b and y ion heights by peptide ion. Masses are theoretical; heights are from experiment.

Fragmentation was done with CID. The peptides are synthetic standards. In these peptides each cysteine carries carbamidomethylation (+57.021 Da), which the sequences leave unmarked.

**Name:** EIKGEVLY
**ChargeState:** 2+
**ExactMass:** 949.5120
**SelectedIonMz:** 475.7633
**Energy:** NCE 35
Peak m/z;I;assignment
182.081;100;y1
243.134;1;b2
295.165;42;y2
328.684;3;b6++
371.229;6;b3
385.226;19;b7++
394.234;10;y3
557.293;1;b5
656.361;18;b6
708.393;6;y6
769.445;51;b7

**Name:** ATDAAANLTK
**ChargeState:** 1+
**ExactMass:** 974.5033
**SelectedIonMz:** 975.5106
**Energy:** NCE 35
Peak m/z;I;assignment
288.119;1;b3
359.156;5;b4
361.245;6;y3
430.193;13;b5
475.287;39;y4
501.230;12;b6
546.325;36;y5
615.273;16;b7
617.362;23;y6
688.399;100;y7
728.357;57;b8
803.426;20;y8
829.405;25;b9
904.473;4;y9

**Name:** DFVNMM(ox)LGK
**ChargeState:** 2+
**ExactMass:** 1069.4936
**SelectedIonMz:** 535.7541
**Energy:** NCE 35
Peak m/z;I;assignment
204.134;11;y2
263.103;59;b2
317.218;19;y3
362.171;27;b3
404.706;14;y7++
464.254;14;y4
476.214;7;b4
478.241;6;y8++
595.294;17;y5
607.254;7;b5
709.337;100;y6
754.290;10;b6
808.406;90;y7
867.374;16;b7
924.395;7;b8

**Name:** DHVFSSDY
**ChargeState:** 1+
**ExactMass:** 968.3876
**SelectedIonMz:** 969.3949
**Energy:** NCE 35
Peak m/z;I;assignment
297.108;1;y2
352.162;65;b3
384.140;3;y3
471.172;11;y4
499.230;47;b4
586.262;26;b5
618.241;13;y5
673.294;20;b6
717.309;20;y6
788.321;100;b7
854.368;19;y7

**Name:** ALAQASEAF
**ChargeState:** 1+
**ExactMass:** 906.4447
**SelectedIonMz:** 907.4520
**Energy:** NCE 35
Peak m/z;I;assignment
384.224;3;b4
453.198;3;y4
455.261;10;b5
524.235;7;y5
542.293;8;b6
652.294;7;y6
671.336;40;b7
723.331;10;y7
742.373;100;b8
836.415;3;y8

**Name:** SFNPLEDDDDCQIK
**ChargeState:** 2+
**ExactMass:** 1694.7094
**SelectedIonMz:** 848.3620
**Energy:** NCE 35
Peak m/z;I;assignment
260.197;1;y2
349.151;5;b3
388.255;3;y3
446.203;1;b4
504.701;1;y8++
548.286;13;y4
559.287;5;b5
569.222;2;y9++
625.764;2;y10++
663.313;13;y5
674.290;91;y11++
688.330;21;b6
731.312;100;y12++
778.340;18;y6
803.357;7;b7
804.846;3;y13++
893.367;16;y7
918.384;5;b8
1008.394;58;y8
1033.411;6;b9
1137.436;33;y9
1148.438;5;b10
1250.521;5;y10
1308.469;2;b11
1347.573;77;y11
1436.527;4;b12
1461.616;4;y12
1549.611;10;b13

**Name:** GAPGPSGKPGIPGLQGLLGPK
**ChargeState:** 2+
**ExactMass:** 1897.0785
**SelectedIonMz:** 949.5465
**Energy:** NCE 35
Peak m/z;I;assignment
414.271;1;y4
524.246;23;b7
584.377;2;y6
652.341;2;b8
808.480;6;y17++
876.494;4;b20++
885.517;100;y19++
919.500;9;b11
921.036;4;y20++
979.594;22;y10
1149.699;1;y12
1186.658;1;b14
1246.752;40;y13
1431.868;2;y15
1484.822;1;b17
1597.906;2;b18
1654.927;2;b19
1672.974;1;y18

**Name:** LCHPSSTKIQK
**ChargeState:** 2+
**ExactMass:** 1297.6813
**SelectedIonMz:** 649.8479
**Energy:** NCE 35
Peak m/z;I;assignment
274.122;4;b2
275.171;3;y2
388.255;5;y3
411.181;39;b3
444.761;6;y8++
456.224;1;b8++
513.291;66;y9++
516.350;2;y4
576.795;11;b10++
593.306;10;y10++
595.266;4;b5
617.398;8;y5
704.430;4;y6
783.345;3;b7
791.462;12;y7
888.515;100;y8
911.440;8;b8
1024.524;6;b9
1025.574;18;y9
1152.583;5;b10

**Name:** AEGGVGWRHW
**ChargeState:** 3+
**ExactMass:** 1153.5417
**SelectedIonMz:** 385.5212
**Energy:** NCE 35
Peak m/z;I;assignment
201.087;11;b2
205.097;1;y1
371.183;1;y5++
449.228;2;y7++
475.733;2;b9++
477.738;100;y8++
542.260;6;y9++

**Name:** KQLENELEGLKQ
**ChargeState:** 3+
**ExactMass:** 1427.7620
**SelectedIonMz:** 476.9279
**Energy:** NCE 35
Peak m/z;I;assignment
147.076;12;y1
257.161;1;b2
275.171;11;y2
287.663;6;y5++
307.169;2;b5++
344.205;17;y6++
370.245;6;b3
371.690;18;b6++
388.255;10;y3
428.232;52;b7++
445.277;81;y4
465.748;29;y8++
492.753;45;b8++
499.287;8;b4
521.264;6;b9++
530.269;5;y9++
574.320;86;y5
577.806;17;b10++
586.812;8;y10++
613.330;5;b5
641.854;100;b11++
650.841;11;y11++
687.404;7;y6
742.373;42;b6
855.457;11;b7
1154.605;10;b10

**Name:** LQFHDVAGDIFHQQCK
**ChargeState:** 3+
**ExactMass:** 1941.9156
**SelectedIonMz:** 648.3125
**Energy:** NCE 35
Peak m/z;I;assignment
242.150;8;b2
307.143;2;y2
350.663;7;y5++
389.218;4;b3
424.198;8;y6++
435.202;3;y3
480.740;17;y7++
492.233;4;b9++
526.277;5;b4
538.253;2;y8++
548.775;2;b10++
563.261;8;y4
566.764;5;y9++
602.282;9;y10++
622.309;3;b11++
641.304;4;b5
651.817;2;y11++
690.838;9;b12++
700.320;13;y5
709.330;24;y12++
740.373;3;b6
754.868;10;b13++
777.860;44;y13++
811.410;3;b7
818.897;12;b14++
847.388;9;y6
851.394;100;y14++
868.431;1;b8
898.912;10;b15++
960.472;3;y7
983.458;14;b9
1096.542;6;b10
1132.520;3;y9
1203.557;1;y10
1243.611;3;b11
1302.626;1;y11

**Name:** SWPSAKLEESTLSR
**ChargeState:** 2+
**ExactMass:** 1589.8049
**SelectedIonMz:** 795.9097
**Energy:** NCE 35
Peak m/z;I;assignment
274.119;2;b2
476.283;1;y4
529.241;2;b5
531.793;2;y9++
563.315;7;y5
567.312;3;y10++
608.796;1;b11++
610.828;2;y11++
659.354;100;y12++
665.338;2;b12++
692.357;5;y6
752.394;6;y13++
770.420;4;b7
821.400;11;y7
899.462;2;b8
934.484;17;y8
1028.505;2;b9
1062.579;9;y9
1133.616;3;y10
1220.648;3;y11
1317.701;10;y12

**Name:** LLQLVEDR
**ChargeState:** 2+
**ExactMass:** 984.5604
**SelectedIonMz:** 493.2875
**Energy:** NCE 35
Peak m/z;I;assignment
175.119;5;y1
227.175;35;b2
259.632;3;y4++
290.146;17;y2
355.234;45;b3
380.203;74;y6++
419.188;61;y3
436.745;8;y7++
468.318;34;b4
518.257;62;y4
567.386;36;b5
631.341;82;y5
696.429;8;b6
759.400;100;y6
811.456;6;b7
872.484;4;y7